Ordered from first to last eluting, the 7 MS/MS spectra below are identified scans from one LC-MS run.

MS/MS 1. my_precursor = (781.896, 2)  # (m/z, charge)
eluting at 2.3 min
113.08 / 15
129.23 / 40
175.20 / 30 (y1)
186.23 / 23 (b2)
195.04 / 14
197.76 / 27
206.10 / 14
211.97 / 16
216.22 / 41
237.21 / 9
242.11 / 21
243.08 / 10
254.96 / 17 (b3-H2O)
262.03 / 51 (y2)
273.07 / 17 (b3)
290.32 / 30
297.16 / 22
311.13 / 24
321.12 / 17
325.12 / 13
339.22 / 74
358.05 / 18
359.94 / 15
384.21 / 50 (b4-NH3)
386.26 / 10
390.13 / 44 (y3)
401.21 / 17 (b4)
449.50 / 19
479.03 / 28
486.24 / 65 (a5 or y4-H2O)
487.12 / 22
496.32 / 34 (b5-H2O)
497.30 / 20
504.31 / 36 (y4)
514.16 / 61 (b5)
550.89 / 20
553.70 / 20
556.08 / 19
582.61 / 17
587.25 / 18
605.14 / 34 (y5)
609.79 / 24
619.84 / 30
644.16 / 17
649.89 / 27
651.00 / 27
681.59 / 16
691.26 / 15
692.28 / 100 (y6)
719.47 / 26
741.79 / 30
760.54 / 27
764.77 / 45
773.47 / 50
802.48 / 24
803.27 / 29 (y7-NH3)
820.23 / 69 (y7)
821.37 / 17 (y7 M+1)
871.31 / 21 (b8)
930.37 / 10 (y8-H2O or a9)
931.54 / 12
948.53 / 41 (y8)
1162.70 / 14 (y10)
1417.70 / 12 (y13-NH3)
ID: KGSQITQQSTNQSR
Chance of being right: 0.99
Could also be: -
Modified residues: none
Monoisotopic mass: 1561.7808 Da
Measured neutral mass: 1561.777 Da

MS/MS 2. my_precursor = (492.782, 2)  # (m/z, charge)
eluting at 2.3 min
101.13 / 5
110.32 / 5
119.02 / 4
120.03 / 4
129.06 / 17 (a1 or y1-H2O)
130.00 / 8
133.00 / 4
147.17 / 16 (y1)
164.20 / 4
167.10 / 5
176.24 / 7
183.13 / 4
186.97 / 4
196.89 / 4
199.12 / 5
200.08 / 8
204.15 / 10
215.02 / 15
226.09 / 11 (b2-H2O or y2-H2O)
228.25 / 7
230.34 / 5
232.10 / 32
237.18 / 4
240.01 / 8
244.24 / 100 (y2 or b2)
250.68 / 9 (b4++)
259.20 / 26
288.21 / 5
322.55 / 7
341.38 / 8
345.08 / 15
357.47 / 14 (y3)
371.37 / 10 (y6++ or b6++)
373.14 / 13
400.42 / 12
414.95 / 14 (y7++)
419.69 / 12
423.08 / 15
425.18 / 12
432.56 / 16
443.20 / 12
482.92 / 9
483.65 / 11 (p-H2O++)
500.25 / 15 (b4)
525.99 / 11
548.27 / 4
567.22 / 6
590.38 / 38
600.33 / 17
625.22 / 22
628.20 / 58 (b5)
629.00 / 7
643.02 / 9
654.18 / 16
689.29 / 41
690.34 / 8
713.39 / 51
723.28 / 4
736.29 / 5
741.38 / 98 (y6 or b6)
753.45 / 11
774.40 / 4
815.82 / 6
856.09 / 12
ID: RSQQQLPK
Chance of being right: 0.95
Could also be: -
Modified residues: none
Monoisotopic mass: 983.5512 Da
Measured neutral mass: 983.549 Da

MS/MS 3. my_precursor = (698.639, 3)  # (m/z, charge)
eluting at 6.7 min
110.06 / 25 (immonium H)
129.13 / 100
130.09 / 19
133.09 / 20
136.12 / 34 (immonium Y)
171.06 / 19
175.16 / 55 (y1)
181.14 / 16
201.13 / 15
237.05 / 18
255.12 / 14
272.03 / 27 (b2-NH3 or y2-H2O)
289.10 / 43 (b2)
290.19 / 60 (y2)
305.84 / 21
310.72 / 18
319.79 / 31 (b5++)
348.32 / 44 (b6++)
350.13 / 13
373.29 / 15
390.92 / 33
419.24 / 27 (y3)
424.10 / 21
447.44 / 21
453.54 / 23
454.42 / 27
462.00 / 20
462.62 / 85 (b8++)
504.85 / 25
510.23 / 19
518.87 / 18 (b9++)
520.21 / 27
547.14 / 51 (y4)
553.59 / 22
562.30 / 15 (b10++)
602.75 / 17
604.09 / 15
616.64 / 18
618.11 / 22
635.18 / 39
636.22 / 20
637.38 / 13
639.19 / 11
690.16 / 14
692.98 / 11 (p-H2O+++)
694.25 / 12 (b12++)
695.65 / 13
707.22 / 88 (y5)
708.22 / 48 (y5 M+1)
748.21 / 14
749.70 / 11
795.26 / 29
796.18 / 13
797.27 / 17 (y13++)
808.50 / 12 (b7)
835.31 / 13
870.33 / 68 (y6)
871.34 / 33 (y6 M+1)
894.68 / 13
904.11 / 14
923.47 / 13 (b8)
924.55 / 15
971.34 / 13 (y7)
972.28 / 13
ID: KC(cam)PDHGLDLSTYC(cam)QEDR
Chance of being right: 0.99
Could also be: -
Modified residues: carbamidomethylation on C2 and carbamidomethylation on C13
Monoisotopic mass: 2092.8942 Da
Measured neutral mass: 2092.895 Da

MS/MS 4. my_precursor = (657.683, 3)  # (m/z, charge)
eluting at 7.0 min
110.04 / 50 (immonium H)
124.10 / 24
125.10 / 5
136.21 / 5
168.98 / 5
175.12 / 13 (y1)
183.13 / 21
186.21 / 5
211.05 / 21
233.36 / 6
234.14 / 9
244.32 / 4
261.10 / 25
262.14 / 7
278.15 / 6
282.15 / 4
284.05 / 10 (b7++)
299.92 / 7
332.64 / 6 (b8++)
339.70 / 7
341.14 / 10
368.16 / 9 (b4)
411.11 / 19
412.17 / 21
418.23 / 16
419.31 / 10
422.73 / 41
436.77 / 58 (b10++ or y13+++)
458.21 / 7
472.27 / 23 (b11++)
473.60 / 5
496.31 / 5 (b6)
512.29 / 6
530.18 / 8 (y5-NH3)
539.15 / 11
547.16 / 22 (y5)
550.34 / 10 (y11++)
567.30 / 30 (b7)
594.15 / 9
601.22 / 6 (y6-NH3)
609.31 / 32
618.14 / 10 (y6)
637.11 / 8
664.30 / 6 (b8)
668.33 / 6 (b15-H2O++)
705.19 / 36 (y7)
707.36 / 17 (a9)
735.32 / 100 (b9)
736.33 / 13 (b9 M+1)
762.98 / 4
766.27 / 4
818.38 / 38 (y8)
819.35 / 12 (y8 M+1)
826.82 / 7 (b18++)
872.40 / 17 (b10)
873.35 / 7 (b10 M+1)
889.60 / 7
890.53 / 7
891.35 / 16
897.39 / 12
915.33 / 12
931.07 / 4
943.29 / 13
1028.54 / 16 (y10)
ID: RGPGGAAPAHAPLLSAPMGSR
Chance of being right: 0.99
Could also be: -
Modified residues: none
Monoisotopic mass: 1970.0268 Da
Measured neutral mass: 1970.027 Da

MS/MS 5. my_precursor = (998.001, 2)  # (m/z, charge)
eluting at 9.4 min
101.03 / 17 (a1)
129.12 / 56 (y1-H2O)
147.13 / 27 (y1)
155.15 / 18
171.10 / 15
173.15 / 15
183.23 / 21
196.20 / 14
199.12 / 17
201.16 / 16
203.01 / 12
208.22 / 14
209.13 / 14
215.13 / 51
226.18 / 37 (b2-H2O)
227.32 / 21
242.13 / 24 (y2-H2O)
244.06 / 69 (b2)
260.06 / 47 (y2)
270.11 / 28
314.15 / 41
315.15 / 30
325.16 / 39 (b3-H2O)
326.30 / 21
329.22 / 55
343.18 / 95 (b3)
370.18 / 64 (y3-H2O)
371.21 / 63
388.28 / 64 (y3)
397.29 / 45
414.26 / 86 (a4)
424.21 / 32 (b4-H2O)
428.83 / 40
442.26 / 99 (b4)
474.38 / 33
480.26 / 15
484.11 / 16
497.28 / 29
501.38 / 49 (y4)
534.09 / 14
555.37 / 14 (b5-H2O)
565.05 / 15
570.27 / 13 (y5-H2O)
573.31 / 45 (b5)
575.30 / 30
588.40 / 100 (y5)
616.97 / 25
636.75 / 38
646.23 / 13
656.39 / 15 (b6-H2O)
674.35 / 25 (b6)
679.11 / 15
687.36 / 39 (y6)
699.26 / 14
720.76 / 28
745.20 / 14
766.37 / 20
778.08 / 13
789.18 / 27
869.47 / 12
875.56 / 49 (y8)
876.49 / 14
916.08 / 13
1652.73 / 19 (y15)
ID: KDVVMTDSEDSTVSIQIK
Chance of being right: 0.99
Could also be: -
Modified residues: none
Monoisotopic mass: 1993.9878 Da
Measured neutral mass: 1993.987 Da

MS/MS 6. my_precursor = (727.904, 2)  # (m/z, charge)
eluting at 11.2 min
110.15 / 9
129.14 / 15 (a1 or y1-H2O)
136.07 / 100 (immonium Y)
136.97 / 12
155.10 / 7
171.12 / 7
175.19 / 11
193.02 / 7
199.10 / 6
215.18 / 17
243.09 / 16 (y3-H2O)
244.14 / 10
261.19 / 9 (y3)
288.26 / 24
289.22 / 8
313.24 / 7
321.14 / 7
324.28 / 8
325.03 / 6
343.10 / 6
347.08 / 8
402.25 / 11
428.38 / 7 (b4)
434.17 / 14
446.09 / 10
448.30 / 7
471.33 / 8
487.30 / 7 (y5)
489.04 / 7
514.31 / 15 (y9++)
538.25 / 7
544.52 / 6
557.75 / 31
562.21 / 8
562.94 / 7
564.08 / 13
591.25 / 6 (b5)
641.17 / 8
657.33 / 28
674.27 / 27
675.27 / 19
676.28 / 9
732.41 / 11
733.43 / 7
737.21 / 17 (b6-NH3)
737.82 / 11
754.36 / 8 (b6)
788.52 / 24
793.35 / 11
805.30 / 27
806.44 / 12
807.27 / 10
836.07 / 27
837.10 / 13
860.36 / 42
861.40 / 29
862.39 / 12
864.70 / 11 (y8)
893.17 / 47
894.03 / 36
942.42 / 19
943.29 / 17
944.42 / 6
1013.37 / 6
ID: RSALYYVDLIGGK
Chance of being right: 0.98
Could also be: -
Modified residues: none
Monoisotopic mass: 1453.7929 Da
Measured neutral mass: 1453.793 Da

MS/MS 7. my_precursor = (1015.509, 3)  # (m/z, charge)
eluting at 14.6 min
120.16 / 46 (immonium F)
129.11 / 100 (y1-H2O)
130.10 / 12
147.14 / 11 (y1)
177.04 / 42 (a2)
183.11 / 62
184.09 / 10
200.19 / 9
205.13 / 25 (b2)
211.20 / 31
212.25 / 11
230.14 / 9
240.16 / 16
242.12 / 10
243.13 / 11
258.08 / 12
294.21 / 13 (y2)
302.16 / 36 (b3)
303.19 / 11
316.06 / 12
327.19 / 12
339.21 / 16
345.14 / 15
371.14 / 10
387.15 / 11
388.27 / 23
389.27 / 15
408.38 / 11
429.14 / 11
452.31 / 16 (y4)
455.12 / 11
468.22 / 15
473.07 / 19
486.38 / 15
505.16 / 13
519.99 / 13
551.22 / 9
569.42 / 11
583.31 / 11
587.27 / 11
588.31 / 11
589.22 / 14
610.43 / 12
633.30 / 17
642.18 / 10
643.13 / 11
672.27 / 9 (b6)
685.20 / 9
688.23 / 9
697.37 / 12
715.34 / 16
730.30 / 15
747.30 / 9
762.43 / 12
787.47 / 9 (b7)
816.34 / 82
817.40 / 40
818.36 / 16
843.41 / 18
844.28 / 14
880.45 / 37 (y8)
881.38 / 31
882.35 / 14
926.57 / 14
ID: GFPIKEDFLEQSEQLFGAKPMSLTGM(ox)K
Chance of being right: 0.90
Could also be: GFPIKEDFLEQSEQLFGAKPM(ox)SLTGMK (0.05)
Modified residues: oxidation on M26
Monoisotopic mass: 3043.5035 Da
Measured neutral mass: 3043.505 Da

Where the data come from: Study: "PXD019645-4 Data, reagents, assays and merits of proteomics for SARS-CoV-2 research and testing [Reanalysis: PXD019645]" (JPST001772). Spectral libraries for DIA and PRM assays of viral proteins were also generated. Protein digestion was performed with trypsin. MS instrument: Orbitrap Fusion Lumos. Fragment m/z values are accurate only to about 0.5.